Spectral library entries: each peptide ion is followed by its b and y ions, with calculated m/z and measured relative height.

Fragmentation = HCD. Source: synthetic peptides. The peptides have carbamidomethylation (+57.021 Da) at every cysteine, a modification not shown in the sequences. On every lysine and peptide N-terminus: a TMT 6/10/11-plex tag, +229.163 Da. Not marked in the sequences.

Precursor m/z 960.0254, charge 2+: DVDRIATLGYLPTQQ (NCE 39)
667.369 <100> [b10++]
585.838 <90> [b9++]
473.235 <63> [y4+]
723.911 <42> [b11++]
559.292 <40> [b3+]
345.197 <39> [b1+]
1333.731 <37> [b10+]
147.076 <35> [y1+]
275.135 <32> [y2+]
1170.668 <26> [b9+]
376.183 <19> [y3+]
715.394 <15> [b4+]
1446.815 <15> [b11+]
444.266 <10> [b2+]
557.327 <10> [b8++]
500.785 <9> [b7++]
772.438 <7> [b12++]
1360.758 <6> [y12+]
822.962 <5> [b13++]
899.515 <5> [b6+]
1000.562 <4> [b7+]
1113.646 <4> [b8+]
828.478 <3> [b5+]
886.991 <3> [b14++]
1574.854 <3> [y14+]

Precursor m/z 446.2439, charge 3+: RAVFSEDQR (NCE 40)
303.178 <100> [y2+]
175.119 <92> [y1+]
517.777 <41> [b7++]
634.279 <35> [y5+]
193.639 <29> [b1++]
460.264 <18> [b6++]
781.348 <16> [y6+]
418.204 <15> [y3+]
395.742 <13> [b5++]
547.247 <12> [y4+]
229.158 <9> [b2++]
386.271 <9> [b1+]
352.226 <8> [b4++]
880.416 <6> [y7+]
951.453 <6> [y8+]
278.692 <5> [b3++]
457.308 <3> [b2+]
556.377 <3> [b3+]
581.806 <3> [b8++]
1034.547 <3> [b7+]

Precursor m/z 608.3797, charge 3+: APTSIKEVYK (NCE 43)
301.207 <100> [b1+]
376.276 <43> [y1+]
539.339 <36> [y2+]
761.966 <29> [y9++]
638.407 <21> [y3+]
767.450 <18> [y4+]
586.340 <16> [b4+]
593.366 <16> [b7++]
699.424 <8> [b5+]
528.845 <7> [b6++]
562.858 <7> [y5++]
499.308 <6> [b3+]
642.900 <5> [b8++]
662.916 <5> [y7++]
713.440 <5> [y8++]
398.260 <4> [b2+]
619.400 <4> [y6++]
1124.708 <3> [y5+]
384.229 <2> [y4++]
724.432 <2> [b9++]

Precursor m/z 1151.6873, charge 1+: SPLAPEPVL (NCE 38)
527.339 <100> [b3+]
598.376 <78> [b4+]
317.202 <73> [b1+]
328.223 <40> [y3+]
824.472 <12> [b6+]
231.170 <7> [y2+]
414.255 <7> [b2+]
554.318 <6> [y5+]
695.429 <3> [b5+]
625.356 <2> [y6+]
457.266 <1> [y4+]
835.492 <1> [y8+]
921.524 <1> [b7+]
1020.593 <1> [b8+]

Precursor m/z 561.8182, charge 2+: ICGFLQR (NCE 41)
175.119 <100> [y1+]
707.375 <91> [b4+]
560.306 <84> [b3+]
780.382 <36> [y6+]
343.254 <34> [b1+]
503.285 <23> [b2+]
820.459 <22> [b5+]
620.352 <16> [y5+]
303.178 <11> [y2+]
416.262 <6> [y3+]
563.330 <5> [y4+]

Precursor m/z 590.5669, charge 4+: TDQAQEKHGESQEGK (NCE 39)
630.353 <100> [b7++]
562.340 <91> [y3+]
433.297 <89> [y2+]
528.279 <85> [b10+++]
485.265 <62> [b9+++]
777.430 <42> [y5+]
446.245 <34> [b2+]
557.290 <33> [b11+++]
645.341 <31> [b4+]
698.883 <30> [b8++]
574.303 <27> [b3+]
466.258 <26> [b8+++]
963.494 <24> [y7+]
599.976 <23> [b12+++]
773.399 <22> [b5+]
376.276 <19> [y1+]
690.398 <18> [y4+]
642.990 <15> [b13+++]

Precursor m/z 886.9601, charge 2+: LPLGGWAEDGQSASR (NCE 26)
343.254 <100> [b1+]
1430.666 <52> [y14+]
605.300 <46> [y6+]
715.837 <28> [y14++]
1168.620 <19> [b9+]
553.391 <7> [b3+]
720.327 <6> [y7+]
1220.529 <6> [y12+]
175.119 <4> [y1+]
610.413 <4> [b4+]
920.407 <4> [y9+]
1053.593 <4> [b8+]
849.370 <3> [y8+]
853.513 <3> [b6+]
924.550 <3> [b7+]
420.220 <2> [y4+]
440.307 <2> [b2+]
667.434 <2> [b5+]
1106.486 <2> [y10+]
1163.508 <2> [y11+]
1333.613 <2> [y13+]
262.151 <1> [y2+]
333.188 <1> [y3+]
1353.700 <1> [b11+]
1598.801 <1> [b14+]

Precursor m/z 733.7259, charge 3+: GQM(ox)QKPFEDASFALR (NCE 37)
664.378 <100> [y6+]
1152.568 <90> [y10+]
175.119 <71> [y1+]
524.305 <29> [b5++]
415.250 <19> [b2+]
779.405 <19> [y7+]
847.435 <19> [b11++]
287.192 <14> [b1+]
755.417 <14> [y11++]
768.400 <14> [b9++]
908.447 <14> [y8+]
593.341 <10> [y5+]
819.446 <10> [y12++]
956.487 <10> [b13++]
956.993 <10> [y14++]
1055.516 <10> [y9+]
288.203 <5> [y2+]
506.309 <5> [y4+]
646.365 <5> [b7++]
710.887 <5> [b8++]
803.919 <5> [b10++]
920.969 <5> [b12++]
1013.029 <5> [b14++]

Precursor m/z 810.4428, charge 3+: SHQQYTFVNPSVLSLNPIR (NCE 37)
355.693 <100> [b4++]
1095.652 <84> [y10+]
487.748 <48> [b6++]
437.224 <46> [b5++]
175.119 <40> [y1+]
582.320 <40> [b3+]
812.499 <40> [y7+]
1209.695 <39> [y11+]
699.415 <36> [y6+]
454.261 <34> [b2+]
998.599 <27> [y9+]
710.378 <25> [b4+]
1220.626 <24> [b8+]
911.567 <22> [y8+]
873.442 <19> [b5+]
561.282 <18> [b7++]
291.664 <16> [b3++]
385.256 <16> [y3+]
1121.558 <16> [b7+]
974.489 <15> [b6+]
1308.763 <12> [y12+]
612.383 <10> [y5+]
499.299 <9> [y4+]
1334.669 <9> [b9+]
317.202 <6> [b1+]
610.817 <6> [b8++]
778.943 <6> [y14++]
1455.832 <6> [y13+]
667.838 <4> [b9++]
288.203 <3> [y2+]
548.330 <3> [y10++]
1128.105 <3> [b18++]